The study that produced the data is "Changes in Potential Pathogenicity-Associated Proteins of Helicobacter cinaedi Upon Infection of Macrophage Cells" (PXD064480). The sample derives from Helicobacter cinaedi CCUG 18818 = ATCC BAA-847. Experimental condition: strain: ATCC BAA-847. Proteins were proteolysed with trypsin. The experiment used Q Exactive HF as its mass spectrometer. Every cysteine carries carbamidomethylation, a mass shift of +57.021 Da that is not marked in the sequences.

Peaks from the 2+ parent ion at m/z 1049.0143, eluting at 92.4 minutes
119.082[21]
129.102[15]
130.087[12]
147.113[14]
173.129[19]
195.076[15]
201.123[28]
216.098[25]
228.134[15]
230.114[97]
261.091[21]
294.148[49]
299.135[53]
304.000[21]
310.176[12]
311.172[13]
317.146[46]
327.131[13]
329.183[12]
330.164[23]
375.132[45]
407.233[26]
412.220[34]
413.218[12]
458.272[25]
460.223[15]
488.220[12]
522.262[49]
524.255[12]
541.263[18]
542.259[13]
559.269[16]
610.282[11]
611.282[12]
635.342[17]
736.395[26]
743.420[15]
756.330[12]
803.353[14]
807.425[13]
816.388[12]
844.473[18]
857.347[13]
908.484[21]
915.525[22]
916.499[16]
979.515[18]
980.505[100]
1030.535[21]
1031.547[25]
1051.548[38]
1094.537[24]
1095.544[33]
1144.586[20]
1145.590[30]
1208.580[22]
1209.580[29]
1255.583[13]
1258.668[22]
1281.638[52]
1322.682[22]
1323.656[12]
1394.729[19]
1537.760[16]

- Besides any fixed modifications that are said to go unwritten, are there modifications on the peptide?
  None to report.

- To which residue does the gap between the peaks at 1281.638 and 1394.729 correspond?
  Taking the difference yields 113.091, in agreement with leucine or isoleucine (L/I), residue mass 113.084.

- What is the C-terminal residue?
  Lysine, written K.

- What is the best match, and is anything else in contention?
  MENLSQITEAPTGSNTLYK
Probability correct: 0.99

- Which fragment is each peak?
  129.102 y1-H2O | 130.087 y1-NH3 | 147.113 y1 | 261.091 b2 | 310.176 y2 | 311.172 internal LSQ-H2O | 329.183 internal LSQ | 375.132 b3 | 460.223 a4 | 488.220 b4 | 816.388 b7 | 980.505 y9 | 1051.548 y10 | 1281.638 y12 | 1394.729 y13

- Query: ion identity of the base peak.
  m/z 980.505 is y9: the last 9 residues (PTGSNTLYK), charge 1+.